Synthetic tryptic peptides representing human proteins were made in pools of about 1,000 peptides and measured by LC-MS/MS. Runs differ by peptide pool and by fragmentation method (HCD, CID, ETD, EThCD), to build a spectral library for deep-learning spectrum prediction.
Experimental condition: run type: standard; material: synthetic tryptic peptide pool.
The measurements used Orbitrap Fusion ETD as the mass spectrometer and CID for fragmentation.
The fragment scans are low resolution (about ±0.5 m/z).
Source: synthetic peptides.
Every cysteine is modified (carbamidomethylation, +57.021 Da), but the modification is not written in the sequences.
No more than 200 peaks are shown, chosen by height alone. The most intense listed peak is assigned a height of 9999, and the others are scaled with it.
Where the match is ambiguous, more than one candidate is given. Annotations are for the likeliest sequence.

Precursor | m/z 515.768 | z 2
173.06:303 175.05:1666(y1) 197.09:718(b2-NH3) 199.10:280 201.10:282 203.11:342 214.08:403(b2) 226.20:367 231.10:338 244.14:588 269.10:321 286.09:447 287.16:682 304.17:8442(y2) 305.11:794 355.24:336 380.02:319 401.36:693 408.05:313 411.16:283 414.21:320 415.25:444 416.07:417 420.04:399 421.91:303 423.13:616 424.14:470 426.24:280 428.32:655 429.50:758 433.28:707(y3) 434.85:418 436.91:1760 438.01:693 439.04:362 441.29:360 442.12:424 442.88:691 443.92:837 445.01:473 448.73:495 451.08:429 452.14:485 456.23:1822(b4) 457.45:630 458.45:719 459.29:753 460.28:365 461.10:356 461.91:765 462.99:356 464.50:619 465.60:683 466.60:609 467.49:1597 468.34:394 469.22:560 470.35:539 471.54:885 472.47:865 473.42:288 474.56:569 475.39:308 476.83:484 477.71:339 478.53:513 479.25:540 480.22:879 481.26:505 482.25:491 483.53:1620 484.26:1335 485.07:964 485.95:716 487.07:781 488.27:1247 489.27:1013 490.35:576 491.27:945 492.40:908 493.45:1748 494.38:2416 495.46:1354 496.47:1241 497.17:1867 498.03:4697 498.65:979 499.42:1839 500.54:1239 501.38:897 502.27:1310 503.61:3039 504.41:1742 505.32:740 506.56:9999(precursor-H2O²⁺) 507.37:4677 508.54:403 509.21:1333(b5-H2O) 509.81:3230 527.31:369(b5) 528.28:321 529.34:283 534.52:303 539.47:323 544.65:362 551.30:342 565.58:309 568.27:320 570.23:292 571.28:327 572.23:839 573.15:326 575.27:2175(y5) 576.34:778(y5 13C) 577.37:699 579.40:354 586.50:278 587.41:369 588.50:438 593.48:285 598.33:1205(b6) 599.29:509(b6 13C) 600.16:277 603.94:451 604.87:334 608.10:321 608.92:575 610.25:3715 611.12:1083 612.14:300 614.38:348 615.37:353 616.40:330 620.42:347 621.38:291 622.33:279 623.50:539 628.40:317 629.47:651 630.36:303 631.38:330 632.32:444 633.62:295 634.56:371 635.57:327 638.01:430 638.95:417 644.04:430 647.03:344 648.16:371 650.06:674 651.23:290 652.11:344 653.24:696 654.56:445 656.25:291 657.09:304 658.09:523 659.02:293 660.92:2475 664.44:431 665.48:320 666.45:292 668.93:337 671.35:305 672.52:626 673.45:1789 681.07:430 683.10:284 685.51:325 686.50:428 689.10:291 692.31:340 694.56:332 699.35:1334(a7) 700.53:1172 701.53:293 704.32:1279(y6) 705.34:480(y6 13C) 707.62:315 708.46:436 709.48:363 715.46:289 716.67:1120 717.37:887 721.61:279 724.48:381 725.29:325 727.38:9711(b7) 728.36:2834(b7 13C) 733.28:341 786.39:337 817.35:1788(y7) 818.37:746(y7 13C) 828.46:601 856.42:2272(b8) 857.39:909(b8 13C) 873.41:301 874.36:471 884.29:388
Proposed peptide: GRLEAAEER [99%]
Modifications: none; Calculated monoisotopic mass: 1029.5203 Da; Share of listed intensity explained: 30%; Termini: one end was not made by the enzyme; Order not fixed by the main ion series: G1-R2